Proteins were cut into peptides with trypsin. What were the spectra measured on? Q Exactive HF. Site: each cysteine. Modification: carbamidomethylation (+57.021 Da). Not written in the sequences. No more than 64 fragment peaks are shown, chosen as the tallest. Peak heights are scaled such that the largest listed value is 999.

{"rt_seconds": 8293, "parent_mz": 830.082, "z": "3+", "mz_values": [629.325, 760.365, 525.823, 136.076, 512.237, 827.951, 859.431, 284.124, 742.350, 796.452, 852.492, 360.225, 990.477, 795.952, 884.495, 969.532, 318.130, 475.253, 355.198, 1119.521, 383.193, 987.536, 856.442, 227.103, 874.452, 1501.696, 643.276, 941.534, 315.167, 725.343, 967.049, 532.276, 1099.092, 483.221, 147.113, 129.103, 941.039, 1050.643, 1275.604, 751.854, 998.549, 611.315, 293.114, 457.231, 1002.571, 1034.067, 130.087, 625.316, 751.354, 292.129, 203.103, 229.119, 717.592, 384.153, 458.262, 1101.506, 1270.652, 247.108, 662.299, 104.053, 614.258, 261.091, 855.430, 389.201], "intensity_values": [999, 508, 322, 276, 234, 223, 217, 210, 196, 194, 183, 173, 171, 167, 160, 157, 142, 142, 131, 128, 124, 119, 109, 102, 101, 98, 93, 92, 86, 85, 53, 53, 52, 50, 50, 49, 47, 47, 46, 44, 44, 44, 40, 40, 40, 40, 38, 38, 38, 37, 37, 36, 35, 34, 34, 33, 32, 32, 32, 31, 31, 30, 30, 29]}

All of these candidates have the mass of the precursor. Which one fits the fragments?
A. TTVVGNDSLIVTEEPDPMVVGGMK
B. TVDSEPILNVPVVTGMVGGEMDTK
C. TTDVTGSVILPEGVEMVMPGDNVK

TTDVTGSVILPEGVEMVMPGDNVK, option C. The counts of b and y ions that match are 3 for A, 4 for B and 19 for C.

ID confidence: 99%
What each peak is:
629.325,y6
760.365,y7
512.237,int(PEGVE)
859.431,y8
284.124,int(PEG)
742.350,y7-H2O
360.225,y3
990.477,y9
969.532,b10-H2O
318.130,b3
475.253,y4
1119.521,y10
383.193,int(PEGV)
987.536,b10
856.442,b9-H2O
227.103,int(PE)
874.452,b9
1501.696,y14
643.276,int(PEGVEM)
315.167,y6 2+
532.276,y5
483.221,int(PGDNV)
147.113,y1
129.103,y1-H2O
1275.604,y12
751.854,y14 2+ 13C
611.315,y6-H2O
130.087,y1-NH3
751.354,y14 2+
203.103,b2
229.119,int(VE)
384.153,int(PGDN)
1101.506,y10-H2O
1270.652,b13
662.299,b7
104.053,immonium M
261.091,int(EM)
855.430,y16-H2O 2+